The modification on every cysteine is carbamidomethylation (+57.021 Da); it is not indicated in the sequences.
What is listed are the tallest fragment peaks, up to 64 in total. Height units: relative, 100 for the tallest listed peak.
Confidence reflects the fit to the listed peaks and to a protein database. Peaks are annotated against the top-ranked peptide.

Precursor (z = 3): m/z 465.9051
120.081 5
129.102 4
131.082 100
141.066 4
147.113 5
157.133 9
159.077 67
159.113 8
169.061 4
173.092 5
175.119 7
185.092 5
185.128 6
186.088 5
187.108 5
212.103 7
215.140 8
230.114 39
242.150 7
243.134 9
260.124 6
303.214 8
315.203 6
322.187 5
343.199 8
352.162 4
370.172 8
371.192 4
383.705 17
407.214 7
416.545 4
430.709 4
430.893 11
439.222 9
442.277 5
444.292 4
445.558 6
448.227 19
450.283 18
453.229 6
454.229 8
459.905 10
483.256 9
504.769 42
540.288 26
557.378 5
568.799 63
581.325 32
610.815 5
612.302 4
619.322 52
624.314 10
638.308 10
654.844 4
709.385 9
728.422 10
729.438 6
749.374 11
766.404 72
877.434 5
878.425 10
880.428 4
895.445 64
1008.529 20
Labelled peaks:
  147.113 y1
  303.214 y2
  450.283 y3
  581.325 y4
  709.385 y5
  766.404 y6
  383.705 y6²⁺
  895.445 y7
  448.227 y7²⁺
  1008.529 y8
  504.769 y8²⁺
  540.288 y9²⁺
  568.799 y10²⁺
  619.322 y11²⁺
  654.844 y12²⁺
  159.077 b2
  260.124 b3
  129.102 y1-H2O
  749.374 y6-NH3
  877.434 y7-H2O
  878.425 y7-NH3
  439.222 y7-H2O²⁺
  610.815 y11-NH3²⁺
  141.066 b2-H2O
  370.172 b5-H2O
  483.256 b6-H2O
  612.302 b7-H2O
  131.082 a2
  459.905 precursor-H2O³⁺
  157.133 internal-AL-CO
  173.092 internal-AT
  185.128 internal-AL
  186.088 internal-GQ
  212.103 internal-ATG-H2O
  215.140 internal-LE-CO
  230.114 internal-ATG
  242.150 internal-GAL
  243.134 internal-LE
  343.199 internal-TGAL
  371.192 internal-GALE
  120.081 F immonium
Rank 1: SATGALEGQMFRK (confidence 99%)
PTMs: none; Monoisotopic mass: 1394.6976 Da; Bonds covered: 12 of 12

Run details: Origin (species): Homo sapiens. Peptide fragmentation: HCD.